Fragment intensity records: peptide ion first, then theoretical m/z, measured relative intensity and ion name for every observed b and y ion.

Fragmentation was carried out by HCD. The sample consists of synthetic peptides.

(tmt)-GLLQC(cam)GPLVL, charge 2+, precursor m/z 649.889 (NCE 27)
132.102 = 2 y1
231.170 = 19 y2
400.276 = 3 b2
441.307 = 5 y4
498.329 = 3 y5
513.360 = 11 b3
641.418 = 28 b4
658.359 = 3 y6
801.449 = 23 b5
858.471 = 100 b6
1068.607 = 51 b8

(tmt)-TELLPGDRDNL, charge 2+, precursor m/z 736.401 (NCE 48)
132.102 = 1 y1
246.145 = 1 y2
331.218 = 25 b1
460.260 = 100 b2
517.273 = 13 y4
556.319 = 1 b8²⁺
573.345 = 48 b3
686.429 = 13 b4
689.321 = 1 y6
786.374 = 7 y7
899.458 = 3 y8
955.530 = 1 b7
1012.542 = 2 y9

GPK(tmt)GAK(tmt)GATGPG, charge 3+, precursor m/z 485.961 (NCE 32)
155.081 = 17 b2
173.092 = 98 y2
230.114 = 46 y3
256.673 = 9 b3²⁺
499.332 = 35 b6²⁺
512.339 = 13 b3
527.842 = 16 b7²⁺
563.361 = 85 b8²⁺
569.361 = 8 b4
613.885 = 62 b9²⁺
642.395 = 100 b10²⁺
651.401 = 9 y10²⁺
816.478 = 7 y7

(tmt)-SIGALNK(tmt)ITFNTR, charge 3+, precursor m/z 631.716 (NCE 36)
175.119 = 94 y1
276.167 = 15 y2
317.202 = 64 b1
390.210 = 11 y3
430.286 = 32 b2
487.308 = 17 b3
537.278 = 13 y4
554.837 = 17 y7²⁺
558.345 = 55 b4
571.869 = 100 b7²⁺
611.859 = 21 y8²⁺
628.411 = 64 b8²⁺
638.326 = 36 y5
668.401 = 13 y9²⁺
671.429 = 26 b5
678.934 = 57 b9²⁺
703.919 = 17 y10²⁺
732.430 = 66 y11²⁺
751.410 = 32 y6
752.469 = 30 b10²⁺
785.472 = 13 b6
788.972 = 49 y12²⁺
809.490 = 57 b11²⁺
860.014 = 72 b12²⁺
1108.668 = 17 y7
1222.711 = 11 y8
1463.853 = 4 y11

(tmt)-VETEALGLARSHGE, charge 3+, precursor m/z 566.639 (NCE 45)
148.060 = 6 y1
205.082 = 5 y2
329.239 = 30 b1
342.141 = 16 y3
385.201 = 1 y7²⁺
413.712 = 1 y8²⁺
429.173 = 9 y4
458.281 = 52 b2
559.329 = 49 b3
585.274 = 4 y5
635.372 = 3 b10²⁺
656.311 = 17 y6
688.371 = 100 b4
759.409 = 39 b5
769.395 = 8 y7
826.417 = 44 y8
872.493 = 4 b6
929.514 = 6 b7
939.501 = 9 y9
1010.538 = 4 y10

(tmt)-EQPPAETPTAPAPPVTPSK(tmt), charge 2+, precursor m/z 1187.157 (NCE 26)
359.213 = 15 b1
376.276 = 10 y1
487.271 = 66 b2
560.361 = 84 y3
584.324 = 11 b3
661.408 = 39 y4
752.414 = 8 b5
857.529 = 10 y6
881.457 = 32 b6
944.025 = 68 y17²⁺
954.582 = 100 y7
982.504 = 51 b7
1008.054 = 7 y18²⁺
1025.619 = 4 y8
1122.672 = 55 y9
1180.605 = 11 b9
1193.709 = 8 y10
1251.642 = 43 b10
1391.810 = 20 y12
1419.732 = 33 b12
1492.857 = 6 y13
1712.906 = 4 b15
1813.953 = 4 b16